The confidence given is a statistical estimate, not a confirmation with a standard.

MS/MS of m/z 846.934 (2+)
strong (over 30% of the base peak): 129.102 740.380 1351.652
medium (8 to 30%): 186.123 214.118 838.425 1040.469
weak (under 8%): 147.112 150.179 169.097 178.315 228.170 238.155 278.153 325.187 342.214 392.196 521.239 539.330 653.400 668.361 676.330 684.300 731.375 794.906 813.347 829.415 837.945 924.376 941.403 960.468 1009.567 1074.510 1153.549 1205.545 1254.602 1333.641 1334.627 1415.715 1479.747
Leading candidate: NVKPTIVQEYENMK
Assignment confidence: high
PTMs: none
Formula: C74H121N19O24S
Theoretical neutral mass: 1691.8553 Da
Matched intensity: 92%
Backbone bonds with an ion: 12 of 13
Observed mass: 1691.853 Da
Order taken from the database: N1-V2
Fragment annotation:
| m/z | ion |
|---|---|
| 129.102 | y1-H2O |
| 147.112 | y1 |
| 186.123 | a2 |
| 214.118 | b2 |
| 228.170 | int. VK |
| 278.153 | y2 |
| 325.187 | b3-NH3 |
| 342.214 | b3 |
| 392.196 | y3 |
| 521.239 | y4 |
| 653.400 | b6 |
| 668.361 | int. PTIVQE |
| 676.330 | y11(2+) |
| 684.300 | y5 |
| 731.375 | y12-H2O(2+) |
| 740.380 | y12(2+) |
| 813.347 | y6 |
| 838.425 | precursor-NH3(2+) |
| 924.376 | y7-NH3 |
| 941.403 | y7 |
| 1009.567 | b9 |
| 1040.469 | y8 |
| 1153.549 | y9 |
| 1254.602 | y10 |
| 1333.641 | y11-H2O |
| 1334.627 | y11-NH3 |
| 1351.652 | y11 |
| 1415.715 | b12 |
| 1479.747 | y12 |

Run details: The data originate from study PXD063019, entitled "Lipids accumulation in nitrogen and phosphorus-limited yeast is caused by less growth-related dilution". The study covers Yarrowia lipolytica and Rhodotorula toruloides. Experimental condition: strain: IFO0880; material: cells; method: label-free data-dependent acquisition, Orbitrap Fusion Lumos. Digested with trypsin. The experiment used HCD for fragmentation.